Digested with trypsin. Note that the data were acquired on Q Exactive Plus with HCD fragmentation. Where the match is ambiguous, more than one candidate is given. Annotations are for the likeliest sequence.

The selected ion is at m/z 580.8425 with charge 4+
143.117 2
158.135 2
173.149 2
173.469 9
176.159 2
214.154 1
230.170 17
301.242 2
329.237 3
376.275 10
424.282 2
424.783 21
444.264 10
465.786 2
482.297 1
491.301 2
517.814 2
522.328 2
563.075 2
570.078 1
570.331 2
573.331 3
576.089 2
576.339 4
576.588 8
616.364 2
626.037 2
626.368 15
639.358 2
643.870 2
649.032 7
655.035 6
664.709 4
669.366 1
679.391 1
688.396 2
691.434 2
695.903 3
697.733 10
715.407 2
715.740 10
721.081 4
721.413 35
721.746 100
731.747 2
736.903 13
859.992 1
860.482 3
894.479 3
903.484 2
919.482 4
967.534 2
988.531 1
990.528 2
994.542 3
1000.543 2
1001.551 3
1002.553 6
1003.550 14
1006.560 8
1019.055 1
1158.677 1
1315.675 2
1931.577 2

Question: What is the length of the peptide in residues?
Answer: Number of residues: 12.

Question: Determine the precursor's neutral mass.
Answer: The calculation (m/z − 1.00728) × 4 returns 2319.341 Da.

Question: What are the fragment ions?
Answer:
376.275: y1
491.301: y2
424.783: y3 2+
482.297: y4 2+
517.814: y5 2+
639.358: y7 2+
695.903: y8 2+
626.368: y10 3+
664.709: y11 3+
329.237: b1
444.264: b2
465.786: b4 2+
522.328: b5 2+
1158.677: b6
643.870: b7 2+
679.391: b8 2+
736.903: b9 2+
649.032: b11 3+
573.331: y6-NH3 2+
301.242: a1
576.339: parent-H2O 4+
576.588: parent-NH3 4+
230.170: whole tag

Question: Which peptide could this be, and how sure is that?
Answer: (+229.16)-VDEK(+229.16)LDQADK(+229.16)DK(+229.16)
How sure: near certain, 99%
Runners-up: none close

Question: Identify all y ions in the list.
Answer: y1, y2, y3, y4, y5, y7, y8, y10 and y11.

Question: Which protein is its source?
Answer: Heat shock protein 70-like protein (CTHT_0007430, G0RYP6, Chaetomium thermophilum), residues 557 to 568.

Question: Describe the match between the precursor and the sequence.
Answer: The m/z calculates to 580.8437, so the error is -2.1 ppm.